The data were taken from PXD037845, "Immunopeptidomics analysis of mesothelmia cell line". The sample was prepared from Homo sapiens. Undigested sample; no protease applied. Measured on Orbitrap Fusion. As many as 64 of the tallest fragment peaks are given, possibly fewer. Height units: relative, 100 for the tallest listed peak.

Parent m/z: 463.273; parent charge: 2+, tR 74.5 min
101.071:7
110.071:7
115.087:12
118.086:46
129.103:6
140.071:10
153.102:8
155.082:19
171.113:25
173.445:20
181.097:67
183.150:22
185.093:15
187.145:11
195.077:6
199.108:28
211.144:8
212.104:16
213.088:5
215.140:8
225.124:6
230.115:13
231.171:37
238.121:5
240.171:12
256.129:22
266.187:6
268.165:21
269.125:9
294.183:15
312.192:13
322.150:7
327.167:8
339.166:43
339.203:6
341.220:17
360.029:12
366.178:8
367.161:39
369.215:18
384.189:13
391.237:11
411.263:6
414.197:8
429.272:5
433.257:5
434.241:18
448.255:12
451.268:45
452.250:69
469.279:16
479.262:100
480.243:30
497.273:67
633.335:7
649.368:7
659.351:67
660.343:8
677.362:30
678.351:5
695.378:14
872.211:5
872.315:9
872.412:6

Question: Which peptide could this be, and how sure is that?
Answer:
1) QTGPLPTLV, probability 99%

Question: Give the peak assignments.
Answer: 101.071 a1, 118.086 y1, 212.104 b2-H2O, 213.088 b2-NH3, 230.115 b2, 231.171 y2, 238.121 internal TGP-H2O, 256.129 internal TGP, 268.165 internal GPL, 269.125 b3-H2O, 294.183 internal LPT-H2O, 312.192 internal LPT, 366.178 b4-H2O, 367.161 b4-NH3, 369.215 internal TGPL, 384.189 b4, 411.263 y4-H2O, 429.272 y4, 469.279 a5, 479.262 b5-H2O, 480.243 b5-NH3, 497.273 b5, 677.362 b7-H2O, 678.351 b7-NH3, 695.378 b7

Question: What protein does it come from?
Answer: Sterol regulatory element-binding protein 1 (SREBF1, P36956), residues 277 to 285.

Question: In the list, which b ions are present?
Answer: b2, b4, b5 and b7.

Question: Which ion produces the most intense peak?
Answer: The peak at m/z 479.262 comes from b5-H2O, that is, the first 5 residues (QTGPL), charge 1+ after loss of water.